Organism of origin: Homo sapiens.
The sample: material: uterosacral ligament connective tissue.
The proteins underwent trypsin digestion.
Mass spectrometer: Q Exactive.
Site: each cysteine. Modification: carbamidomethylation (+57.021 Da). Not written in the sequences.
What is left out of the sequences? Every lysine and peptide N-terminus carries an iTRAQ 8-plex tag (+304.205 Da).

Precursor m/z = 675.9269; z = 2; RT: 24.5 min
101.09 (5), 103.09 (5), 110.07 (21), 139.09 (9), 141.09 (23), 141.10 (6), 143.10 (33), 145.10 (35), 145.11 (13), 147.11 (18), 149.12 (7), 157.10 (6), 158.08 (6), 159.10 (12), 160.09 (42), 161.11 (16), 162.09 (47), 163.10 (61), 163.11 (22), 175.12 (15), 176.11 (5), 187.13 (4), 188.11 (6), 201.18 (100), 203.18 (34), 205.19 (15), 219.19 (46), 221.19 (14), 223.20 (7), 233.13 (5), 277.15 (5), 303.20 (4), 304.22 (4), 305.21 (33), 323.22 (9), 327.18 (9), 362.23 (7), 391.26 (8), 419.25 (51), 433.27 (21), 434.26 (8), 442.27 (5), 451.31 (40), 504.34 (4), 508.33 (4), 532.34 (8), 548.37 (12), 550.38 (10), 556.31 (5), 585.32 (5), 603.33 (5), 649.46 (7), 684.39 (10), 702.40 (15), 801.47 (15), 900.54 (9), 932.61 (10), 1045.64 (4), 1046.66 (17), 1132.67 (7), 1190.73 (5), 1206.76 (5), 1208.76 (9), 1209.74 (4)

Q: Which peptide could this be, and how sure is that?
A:
#1 NPSVVVK: 0.99

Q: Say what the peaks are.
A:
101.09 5 ?
103.09 5 ?
110.07 21 ?
139.09 9 ?
141.09 23 ?
141.10 6 ?
143.10 33 ?
145.10 35 ?
145.11 13 ?
147.11 18 ?
149.12 7 ?
157.10 6 ?
158.08 6 ?
159.10 12 ?
160.09 42 ?
161.11 16 ?
162.09 47 ?
163.10 61 ?
163.11 22 ?
175.12 15 ?
176.11 5 ?
187.13 4 ?
188.11 6 ?
201.18 100 ?
203.18 34 ?
205.19 15 ?
219.19 46 ?
221.19 14 ?
223.20 7 ?
233.13 5 ?
277.15 5 ?
303.20 4 ?
304.22 4 ?
305.21 33 cleaved tag
323.22 9 ?
327.18 9 ?
362.23 7 ?
391.26 8 a1
419.25 51 b1
433.27 21 ?
434.26 8 ?
442.27 5 ?
451.31 40 y1
504.34 4 ?
508.33 4 ?
532.34 8 ?
548.37 12 ?
550.38 10 y2
556.31 5 ?
585.32 5 b3-H2O
603.33 5 b3
649.46 7 y3
684.39 10 b4-H2O
702.40 15 b4
801.47 15 b5
900.54 9 b6
932.61 10 y6
1045.64 4 ?
1046.66 17 ?
1132.67 7 ?
1190.73 5 ?
1206.76 5 ?
1208.76 9 ?
1209.74 4 ?

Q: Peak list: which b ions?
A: b1, b3, b4, b5 and b6.

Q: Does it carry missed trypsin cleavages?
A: No, none.

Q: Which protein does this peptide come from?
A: Collagen alpha-3(VI) chain (COL6A3, P12111), residues 1150 to 1156.